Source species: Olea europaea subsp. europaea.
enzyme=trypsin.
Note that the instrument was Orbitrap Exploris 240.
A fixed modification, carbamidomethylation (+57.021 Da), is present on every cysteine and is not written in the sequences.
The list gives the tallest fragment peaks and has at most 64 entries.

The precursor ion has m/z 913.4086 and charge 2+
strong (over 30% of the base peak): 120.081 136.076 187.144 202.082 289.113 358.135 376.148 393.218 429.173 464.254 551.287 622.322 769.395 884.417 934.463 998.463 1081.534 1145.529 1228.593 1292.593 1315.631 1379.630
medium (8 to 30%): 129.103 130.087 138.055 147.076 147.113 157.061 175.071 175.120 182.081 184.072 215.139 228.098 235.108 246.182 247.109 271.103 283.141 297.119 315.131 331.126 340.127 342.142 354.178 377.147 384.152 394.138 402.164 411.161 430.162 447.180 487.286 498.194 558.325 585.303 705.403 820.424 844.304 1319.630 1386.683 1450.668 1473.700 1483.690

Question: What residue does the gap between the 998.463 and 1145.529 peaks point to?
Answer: The distance between the peaks is 147.066, which fits the residue mass of phenylalanine (F), 147.068.

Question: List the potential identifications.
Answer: SSNSASFFNDFASAM[Oxidation]VK (firm)

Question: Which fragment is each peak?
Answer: 120.081 F immonium | 129.103 y1-H2O | 130.087 y1-NH3 | 147.076 a2 | 147.113 y1 | 157.061 b2-H2O | 175.071 b2 | 184.072 internal SN-H2O | 202.082 internal SN | 235.108 internal SF | 246.182 y2 | 247.109 internal M[Oxidation]V | 271.103 b3-H2O | 289.113 b3 | 358.135 b4-H2O | 376.148 b4 | 377.147 internal FND | 393.218 y3 | 429.173 b5-H2O | 430.162 b5-NH3 | 447.180 b5 | 464.254 y4 | 487.286 y5-CH4SO | 551.287 y5 | 558.325 y6-CH4SO | 622.322 y6 | 769.395 y7 | 820.424 y8-CH4SO | 884.417 y8 | 934.463 y9-CH4SO | 998.463 y9 | 1081.534 y10-CH4SO | 1145.529 y10 | 1228.593 y11-CH4SO | 1292.593 y11 | 1315.631 y12-CH4SO | 1379.630 y12 | 1450.668 y13 | 1473.700 y14-CH4SO

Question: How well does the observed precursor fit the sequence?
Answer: Theoretical m/z = 913.4067, thus error = +2.1 ppm.

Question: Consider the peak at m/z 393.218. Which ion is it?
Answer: The peak at m/z 393.218 is the ion y3, which here means the last 3 residues (MVK), charge 1+.

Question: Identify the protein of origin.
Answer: Peroxidase (OLEA9_A024386, A0A8S0U4X4), residues 317 to 333.

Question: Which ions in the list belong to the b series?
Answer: b2, b3, b4 and b5.